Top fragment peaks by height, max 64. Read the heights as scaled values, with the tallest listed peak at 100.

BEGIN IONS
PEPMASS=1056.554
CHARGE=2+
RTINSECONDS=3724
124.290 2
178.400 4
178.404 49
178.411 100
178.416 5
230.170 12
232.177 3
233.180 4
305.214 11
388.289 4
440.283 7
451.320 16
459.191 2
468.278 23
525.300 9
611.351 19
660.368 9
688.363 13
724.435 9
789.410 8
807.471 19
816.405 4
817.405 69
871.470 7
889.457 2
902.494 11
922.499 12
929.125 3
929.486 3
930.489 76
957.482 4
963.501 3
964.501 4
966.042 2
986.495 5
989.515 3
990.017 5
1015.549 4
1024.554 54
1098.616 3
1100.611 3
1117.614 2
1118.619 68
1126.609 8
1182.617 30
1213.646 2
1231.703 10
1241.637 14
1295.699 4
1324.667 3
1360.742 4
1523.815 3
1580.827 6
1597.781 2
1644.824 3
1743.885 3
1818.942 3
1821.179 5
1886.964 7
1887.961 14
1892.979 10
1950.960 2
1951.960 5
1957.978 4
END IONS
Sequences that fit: {"(+304.21)-YGYEIPVDM(+15.99)LC(+57.02)K(+304.21)": "secure"}
PTMs: a TMTpro tag on the N-terminus, oxidation on M9, carbamidomethylation on C11 and a TMTpro tag on K12
Theoretical neutral mass: 2111.0928 Da
Bonds covered: 10 of 11
Organism: Homo sapiens
Peaks accounted for: 451.320 [y1] | 611.351 [y2] | 724.435 [y3] | 871.470 [y4] | 986.495 [y5] | 1182.617 [y7] | 1295.699 [y8] | 1644.824 [y11] | 468.278 [b1] | 525.300 [b2] | 688.363 [b3] | 817.405 [b4] | 930.489 [b5] | 1126.609 [b7] | 1241.637 [b8] | 807.471 [y4-64] | 922.499 [y5-64] | 1118.619 [y7-64] | 1231.703 [y8-64] | 1360.742 [y9-64] | 1523.815 [y10-64] | 1580.827 [y11-64] | 1324.667 [b9-64] | 1597.781 [b11-64] | 440.283 [a1] | 660.368 [a3] | 789.410 [a4] | 902.494 [a5] | 1098.616 [a7] | 1213.646 [a8] | 1024.554 [p-64^2] | 459.191 [int(PVDM(+15.99))] | 305.214 [intact tag]

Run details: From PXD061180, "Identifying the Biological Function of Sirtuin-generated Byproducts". The sample originates from Homo sapiens. Recorded for this sample: strain: HCT116; material: cell lysate; extract: soluble fraction after 48-58 °C heat gradient; multiplexed treatments: water control, O-acetyl-ADP-ribose, ADP-ribose, nicotinamide, NAD, AMP (1 mM each). The peptides come from proteins digested with trypsin. MS/MS on Orbitrap Fusion Lumos, fragmentation by HCD.